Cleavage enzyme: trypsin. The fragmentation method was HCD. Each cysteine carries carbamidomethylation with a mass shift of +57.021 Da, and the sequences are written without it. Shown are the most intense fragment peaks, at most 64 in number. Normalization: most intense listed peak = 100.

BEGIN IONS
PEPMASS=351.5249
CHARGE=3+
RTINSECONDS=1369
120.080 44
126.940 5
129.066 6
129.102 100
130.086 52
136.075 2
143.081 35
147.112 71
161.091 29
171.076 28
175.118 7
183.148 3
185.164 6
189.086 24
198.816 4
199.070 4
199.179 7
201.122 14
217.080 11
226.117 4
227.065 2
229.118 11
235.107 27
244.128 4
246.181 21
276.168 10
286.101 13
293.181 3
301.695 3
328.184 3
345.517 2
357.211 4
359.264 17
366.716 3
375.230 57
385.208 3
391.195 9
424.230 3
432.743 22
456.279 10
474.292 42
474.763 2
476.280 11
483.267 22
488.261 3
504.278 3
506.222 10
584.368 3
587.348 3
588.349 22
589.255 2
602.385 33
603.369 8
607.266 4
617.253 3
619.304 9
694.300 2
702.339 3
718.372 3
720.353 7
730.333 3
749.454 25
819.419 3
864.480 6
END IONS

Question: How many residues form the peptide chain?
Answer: The peptide has 9 residues.

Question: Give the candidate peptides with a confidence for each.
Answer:
* STDFKDLVK [99%]

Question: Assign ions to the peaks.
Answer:
mz,ion
129.102,y1-H2O
147.112,y1
375.230,y6++
130.086,y1-NH3
120.080,imm(F)
474.292,y4
602.385,y5
161.091,a2
171.076,b2-H2O
749.454,y6
189.086,b2
483.267,y8++
432.743,y7++
246.181,y2
359.264,y3
201.122,DL-CO internal
286.101,b3-H2O
217.080,TD internal
229.118,DL internal
506.222,DFKD internal
456.279,y4-H2O
276.168,FK internal
391.195,DFK internal
864.480,y7
199.070,TD-H2O internal
357.211,KDL internal
244.128,KD internal
301.695,y5++
328.184,DLV internal
504.278,FKDL internal
424.230,y7-NH3++
366.716,y6-NH3++
293.181,y5-NH3++
345.517,parent-H2O+++
694.300,b6

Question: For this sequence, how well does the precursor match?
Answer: theoretical_mz=351.5256; error=-2.0 ppm.

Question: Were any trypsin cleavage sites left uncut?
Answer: Uncut after K5; total 1.